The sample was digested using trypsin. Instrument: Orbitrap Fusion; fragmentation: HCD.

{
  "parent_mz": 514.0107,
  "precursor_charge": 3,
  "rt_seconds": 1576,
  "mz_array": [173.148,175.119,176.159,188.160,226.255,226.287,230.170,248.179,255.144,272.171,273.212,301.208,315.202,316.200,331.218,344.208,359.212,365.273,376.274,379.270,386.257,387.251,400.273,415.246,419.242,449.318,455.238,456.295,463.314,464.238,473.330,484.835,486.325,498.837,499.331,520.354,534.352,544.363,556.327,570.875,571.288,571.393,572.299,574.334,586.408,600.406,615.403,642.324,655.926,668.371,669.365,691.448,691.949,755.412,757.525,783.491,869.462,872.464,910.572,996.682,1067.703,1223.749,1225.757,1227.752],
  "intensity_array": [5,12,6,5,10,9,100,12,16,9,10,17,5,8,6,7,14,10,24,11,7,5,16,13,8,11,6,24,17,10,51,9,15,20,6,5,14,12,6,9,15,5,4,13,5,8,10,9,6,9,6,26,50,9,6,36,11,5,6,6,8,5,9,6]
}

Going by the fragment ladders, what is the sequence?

The neutral mass of the precursor (m/z 514.0107, 3+) is 1539.010 Da.

The y series goes from the C-terminus, and its starting value is water plus a proton (19.018):
y1 376.274: +357.256 = K(+229.16)
y2 473.330: +97.056 = P
y3 544.363: +71.033 = A
y4 615.403: +71.040 = A
y6 783.491: +168.088 = a gap that fits A + P (order open)
Last y -> MH+ (whole peptide): 756.53 = unidentified residues

The b series goes from the N-terminus, and its starting value is a proton (1.007):
b1 301.208: +300.201 = A with the terminal +229.16
b2 400.273: +99.065 = V
b3 757.525: +357.252 = K(+229.16)
b ion 1067.703: +310.178 = unidentified residues
Remainder from the last b ion to MH+ minus water: 454.30 = a gap that fits K(+229.16) + P (order open)

Sequence with mass gaps: [+229.1629]-AVK[+229.1629][168.088 Da]AAPK[+229.1629].

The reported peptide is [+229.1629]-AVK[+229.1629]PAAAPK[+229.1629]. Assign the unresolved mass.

168.088: PA, 168.090 by calculation
Total: 1539.012 Da calculated, 1539.010 Da from the precursor.

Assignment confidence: 99%
Fragment assignments: y1 (376.27), y2 (473.33), y3 (544.36), y4 (615.40), y6 (783.49), y7++ (570.88), b1 (301.21), b2 (400.27), b3 (757.53), b3++ (379.27), b5++ (463.31), b6++ (498.84), b7 (1067.70), b7++ (534.35), y2-NH3 (456.30), a1 (273.21), tag ion (230.17)